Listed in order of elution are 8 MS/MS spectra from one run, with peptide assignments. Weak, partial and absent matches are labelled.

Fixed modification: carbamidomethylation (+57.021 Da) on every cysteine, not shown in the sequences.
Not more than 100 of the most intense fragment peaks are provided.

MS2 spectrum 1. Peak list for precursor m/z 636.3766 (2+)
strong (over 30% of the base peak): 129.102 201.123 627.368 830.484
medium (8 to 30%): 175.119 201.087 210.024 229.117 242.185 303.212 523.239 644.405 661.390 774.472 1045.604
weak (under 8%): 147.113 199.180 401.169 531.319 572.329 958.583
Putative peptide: EALKWILDRK (confidence 99%)
Modifications: none | Molecular formula: C59H98N16O15 | Error: -0.9 ppm | Matched intensity: 59% | Bonds covered: 7 of 9
Labelled peaks:
m/z 147.113: y1+ +K
m/z 303.212: y2+ +R
m/z 531.319: y4+ +LD
m/z 644.405: y5+ +I
m/z 830.484: y6+ +W
m/z 958.583: y7+ +K
m/z 201.087: b2+ +EA
m/z 129.102: y1-H2O+
m/z 627.368: p-H2O++

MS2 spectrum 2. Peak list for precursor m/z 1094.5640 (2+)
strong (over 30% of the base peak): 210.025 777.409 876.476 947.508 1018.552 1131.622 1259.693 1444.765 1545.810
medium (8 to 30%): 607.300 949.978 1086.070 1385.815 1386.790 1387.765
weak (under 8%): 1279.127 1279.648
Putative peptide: LDNGSGVTGQGALAAVGLNSGTTK (confidence 90%)
Modifications: none | Molecular formula: C90H154N28O35 | Error: +0.1 ppm | Matched intensity: 81% | Bonds covered: 10 of 23
Labelled peaks:
m/z 607.300: y6+
m/z 777.409: y8+ +GL
m/z 876.476: y9+ +V
m/z 947.508: y10+ +A
m/z 1018.552: y11+ +A
m/z 1131.622: y12+ +L
m/z 1259.693: y14+ +GA
m/z 1387.765: y15+ +Q
m/z 1444.765: y16+ +G
m/z 1545.810: y17+ +T

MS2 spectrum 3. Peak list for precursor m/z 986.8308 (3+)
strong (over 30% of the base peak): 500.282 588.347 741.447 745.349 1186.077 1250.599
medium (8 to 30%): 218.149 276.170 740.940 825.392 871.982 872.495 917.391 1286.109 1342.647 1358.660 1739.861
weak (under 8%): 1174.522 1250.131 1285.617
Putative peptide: FKLAGAPLYEEPNAVAIEKGDPEWDAK (confidence 90%)
Modifications: none | Molecular formula: C136H204N32O42 | Error: -3.6 ppm | Matched intensity: 69% | Bonds covered: 9 of 26
Labelled peaks:
m/z 218.149: y2+ +AK
m/z 745.349: y6+
m/z 917.391: y8+ +GD
m/z 1174.522: y10+ +EK
m/z 1358.660: y12+ +AI
m/z 1739.861: y16+
m/z 1186.077: y21++
m/z 1285.617: y24++ +AGA
m/z 276.170: b2+ +FK
m/z 588.347: b6+
m/z 500.282: b5-NH3+
m/z 1286.109: y24++ isotope

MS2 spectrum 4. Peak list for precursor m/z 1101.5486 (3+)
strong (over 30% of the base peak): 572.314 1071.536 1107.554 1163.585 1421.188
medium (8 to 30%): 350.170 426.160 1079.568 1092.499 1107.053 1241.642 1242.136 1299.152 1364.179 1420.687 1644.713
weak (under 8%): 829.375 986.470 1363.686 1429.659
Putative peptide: SVYLNEDGVLAGIRPGTPTVDCSTIDPQTAR (confidence 90%)
Modifications: only the fixed ones | Molecular formula: C140H228N40O50S | Error: -0.3 ppm | Matched intensity: 86% | Bonds covered: 10 of 30
Labelled peaks:
m/z 572.314: y5+
m/z 986.470: y18++
m/z 1071.536: y20++ +GI
m/z 1107.053: y21++ +A
m/z 1163.585: y22++ +L
m/z 1241.642: y24++ +GV
m/z 1299.152: y25++ +D
m/z 1363.686: y26++ +E
m/z 1420.687: y27++ +N
m/z 350.170: b3+ +SVY
m/z 1107.554: y21++ isotope
m/z 1242.136: y24++ isotope
m/z 1364.179: y26++ isotope
m/z 1421.188: y27++ isotope

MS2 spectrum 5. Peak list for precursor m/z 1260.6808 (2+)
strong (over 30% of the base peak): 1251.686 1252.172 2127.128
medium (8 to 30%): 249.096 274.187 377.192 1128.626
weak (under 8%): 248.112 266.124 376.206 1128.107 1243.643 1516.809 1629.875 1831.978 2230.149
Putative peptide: QHKPVVMALNTQSSIAAELIDVR (confidence 90%)
Modifications: none | Molecular formula: C109H186N32O34S | Error: -2.4 ppm | Matched intensity: 95% | Bonds covered: 6 of 22
Labelled peaks:
m/z 274.187: y2+ +VR
m/z 1516.809: y14+
m/z 1629.875: y15+ +L
m/z 1831.978: y17+ +MA
m/z 2127.128: y20+ +PVV
m/z 1128.107: y21++ +K
m/z 266.124: b2+ +QH
m/z 248.112: b2-H2O+
m/z 249.096: b2-NH3+
m/z 376.206: b3-H2O+
m/z 377.192: b3-NH3+
m/z 2230.149: b21-NH3+
m/z 1251.686: p-H2O++
m/z 1252.172: p-NH3++

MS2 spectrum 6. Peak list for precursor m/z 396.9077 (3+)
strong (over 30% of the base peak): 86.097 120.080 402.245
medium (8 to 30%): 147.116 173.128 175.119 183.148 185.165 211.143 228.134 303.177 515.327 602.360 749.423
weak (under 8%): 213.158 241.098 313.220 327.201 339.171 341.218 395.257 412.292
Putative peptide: VLGGLFSIVQR (confidence 99%)
Modifications: none | Molecular formula: C55H93N15O14 | Error: -1.2 ppm | Matched intensity: 86% | Bonds covered: 8 of 10
Labelled peaks:
m/z 175.119: y1+ +R
m/z 303.177: y2+ +Q
m/z 402.245: y3+ +V
m/z 515.327: y4+ +I
m/z 602.360: y5+ +S
m/z 749.423: y6+ +F
m/z 213.158: b2+ +VL
m/z 327.201: b4+ +GG
m/z 185.165: a2+
m/z 228.134: VQ internal
m/z 341.218: IVQ internal
m/z 86.097: Imm-L/I
m/z 120.080: Imm-F

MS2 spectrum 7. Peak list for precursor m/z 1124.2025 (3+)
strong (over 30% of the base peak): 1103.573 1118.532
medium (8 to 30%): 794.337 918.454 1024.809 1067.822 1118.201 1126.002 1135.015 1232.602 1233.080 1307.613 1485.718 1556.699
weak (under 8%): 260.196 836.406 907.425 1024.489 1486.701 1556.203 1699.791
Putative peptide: AVENGADHIDTAISSFAWGTSHPGTESMVAALK (confidence 60%)
Labelled peaks:
m/z 260.196: y2+ +LK
m/z 1103.573: y11+
m/z 1485.718: y15+
m/z 836.406: y16++ +W
m/z 1232.602: y24++
m/z 1024.489: y30+++
m/z 794.337: b8+
m/z 907.425: b9+ +I
m/z 1307.613: b13+
m/z 1699.791: b17+
m/z 1556.203: b31++
m/z 1126.002: b22-NH3++
m/z 1118.201: p-H2O+++
m/z 1118.532: p-NH3+++

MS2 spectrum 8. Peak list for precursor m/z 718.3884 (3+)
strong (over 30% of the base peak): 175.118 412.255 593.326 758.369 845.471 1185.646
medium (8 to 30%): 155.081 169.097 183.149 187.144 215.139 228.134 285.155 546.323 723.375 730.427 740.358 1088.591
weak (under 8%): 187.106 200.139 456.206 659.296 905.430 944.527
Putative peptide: TLEEWVPIPGSVDAIAQLSK (confidence 90%)
Modifications: none | Molecular formula: C98H157N23O31 | Error: +0.8 ppm | Matched intensity: 69% | Bonds covered: 7 of 19
Labelled peaks:
m/z 546.323: y5+
m/z 845.471: y8+ +DAI
m/z 1088.591: y11+ +GSV
m/z 1185.646: y12+ +P
m/z 593.326: y12++
m/z 215.139: b2+ +TL
m/z 659.296: b5+ +EEW
m/z 758.369: b6+ +V
m/z 740.358: b6-H2O+
m/z 187.144: a2+
m/z 155.081: PG internal
m/z 169.097: SV-H2O internal
m/z 187.106: SV internal
m/z 456.206: PGSVD internal

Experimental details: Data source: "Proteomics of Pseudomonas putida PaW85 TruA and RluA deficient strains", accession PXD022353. The biological material was derived from Pseudomonas putida KT2440. Sample details: strain: PaW85 (KT2440 isogenic); material: whole cells; genotype: rluA deletion; medium: M9 glucose + casamino acids; time: mid-log phase. Digestion was done with trypsin. The measurements were made on LTQ Orbitrap XL.